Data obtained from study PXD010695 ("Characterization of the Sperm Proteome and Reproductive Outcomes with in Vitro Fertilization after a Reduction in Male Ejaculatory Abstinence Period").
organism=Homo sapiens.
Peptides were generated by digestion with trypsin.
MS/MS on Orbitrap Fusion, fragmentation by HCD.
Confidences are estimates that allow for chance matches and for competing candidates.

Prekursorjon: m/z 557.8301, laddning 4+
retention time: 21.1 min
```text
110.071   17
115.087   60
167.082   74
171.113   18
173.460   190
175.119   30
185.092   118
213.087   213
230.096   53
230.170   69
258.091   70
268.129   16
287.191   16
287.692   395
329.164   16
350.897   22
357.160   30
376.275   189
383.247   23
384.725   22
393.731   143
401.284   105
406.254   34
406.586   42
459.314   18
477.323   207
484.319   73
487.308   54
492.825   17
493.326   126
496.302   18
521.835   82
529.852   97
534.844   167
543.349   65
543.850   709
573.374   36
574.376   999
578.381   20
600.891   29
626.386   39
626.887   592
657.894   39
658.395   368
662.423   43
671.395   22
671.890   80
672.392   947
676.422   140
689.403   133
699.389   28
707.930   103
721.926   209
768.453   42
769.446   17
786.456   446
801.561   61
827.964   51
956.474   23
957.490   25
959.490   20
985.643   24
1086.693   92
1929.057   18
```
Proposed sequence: (tmt)-TK(tmt)LPSTPC(cam)VPDPTK(tmt) (confidence 0.99)
Mods: a TMT 6/10/11-plex tag on the N-terminus, a TMT 6/10/11-plex tag on K2, carbamidomethylation on C8 and a TMT 6/10/11-plex tag on K14; Chemical formula: C91[13C]12H173N20[15N]3O28S; Calculated monoisotopic mass: 2227.2855 Da; Mass error: +2.6 ppm; Intensity explained: 70%; Bond coverage: 9 of 13; Protein match: Axonemal dynein light intermediate polypeptide 1 (DNALI1, O14645); Protein positions: 50-63; Protein's organism: Homo sapiens; Measured neutral mass: 2227.291 Da; Residues the ladder does not order: T1-L3, P4-S5, P7-C8
Matched peaks:
mz,ion
574.376,y3+
672.392,b8++
543.850,b6++
786.456,y5+
287.692,y3++
213.087,internal PD
721.926,b9++
477.323,y2+
376.275,y1+
534.844,b6-H2O++
393.731,y5++
689.403,y4+
493.326,b5++
185.092,internal PS
401.284,b3++
1086.693,b6+
167.082,internal PS-H2O
484.319,b5-H2O++
258.091,internal PC(cam)
230.170,cleaved tag
801.561,b3+
230.096,internal PC(cam)-CO
827.964,b11++
357.160,internal PC(cam)V
985.643,b5+
384.725,y5-H2O++
671.395,y4-H2O+
459.314,y2-H2O+